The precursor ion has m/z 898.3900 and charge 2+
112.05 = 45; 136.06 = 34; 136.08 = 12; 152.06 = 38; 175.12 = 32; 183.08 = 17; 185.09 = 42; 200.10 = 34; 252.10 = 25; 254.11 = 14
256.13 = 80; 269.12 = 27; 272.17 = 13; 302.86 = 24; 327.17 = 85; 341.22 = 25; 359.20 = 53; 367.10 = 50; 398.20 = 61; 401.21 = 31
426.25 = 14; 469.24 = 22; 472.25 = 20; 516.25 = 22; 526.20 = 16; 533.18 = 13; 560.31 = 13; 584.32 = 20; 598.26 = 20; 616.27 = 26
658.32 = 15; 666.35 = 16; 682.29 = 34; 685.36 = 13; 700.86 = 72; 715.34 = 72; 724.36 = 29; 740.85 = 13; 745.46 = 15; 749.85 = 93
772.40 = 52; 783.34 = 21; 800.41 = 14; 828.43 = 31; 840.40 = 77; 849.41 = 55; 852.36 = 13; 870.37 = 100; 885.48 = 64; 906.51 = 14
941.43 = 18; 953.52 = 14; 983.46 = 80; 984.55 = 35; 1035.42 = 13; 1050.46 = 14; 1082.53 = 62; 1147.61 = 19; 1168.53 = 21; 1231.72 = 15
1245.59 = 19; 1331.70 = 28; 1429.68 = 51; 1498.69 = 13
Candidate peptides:
1. AQS(+79.97)PSYVISTGVS(+79.97)PSR (prob. 98%)
Modifications: phosphorylation on S3 and phosphorylation on S13 | Calculated mass: 1794.7591 Da | Error: +3.6 ppm | Explained intensity: 57% | Protein match: Plakophilin-4 (PKP4, Q99569) | Protein's organism: Homo sapiens | Precursor neutral mass: 1794.765 Da | Residues whose order the peaks leave open: A1-Q2, P4-S5, G11-V12, P14-S15
Peaks accounted for: 136.08 = Y immonium, 175.12 = y1+, 183.08 = b2-NH3+, 185.09 = internal PS, 200.10 = b2+, 269.12 = b3-H3PO4+, 359.20 = y3+, 367.10 = b3+, 526.20 = y4+, 533.18 = b5-H2O+, 560.31 = internal PSYVI, 584.32 = y6-H3PO4+, 616.27 = b6-H3PO4+, 666.35 = y13-H3PO4++, 682.29 = y6+, 685.36 = y7-H3PO4+, 715.34 = y13++, 749.85 = y14-H3PO4++, 772.40 = y8-H3PO4+, 783.34 = y7+, 828.43 = b8-H3PO4+, 849.41 = parent-H3PO4++, 852.36 = y8-H2O+, 870.37 = y8+, 885.48 = y9-H3PO4+, 983.46 = y9+, 984.55 = y10-H3PO4+, 1082.53 = y10+, 1147.61 = y11-H3PO4+, 1245.59 = y11+, 1331.70 = y13-H3PO4+, 1429.68 = y13+, 1498.69 = y14-H3PO4+

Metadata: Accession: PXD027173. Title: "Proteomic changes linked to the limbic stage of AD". Taxon: Homo sapiens. Experimental condition: material: brain tissue, entorhinal cortex; clinical group: Alzheimer's disease (Braak stage III-IV); extract: Fe(III)-IMAC phosphopeptide enrichment. Digestion: trypsin. Fragmentation by HCD; spectra measured on Q Exactive HF.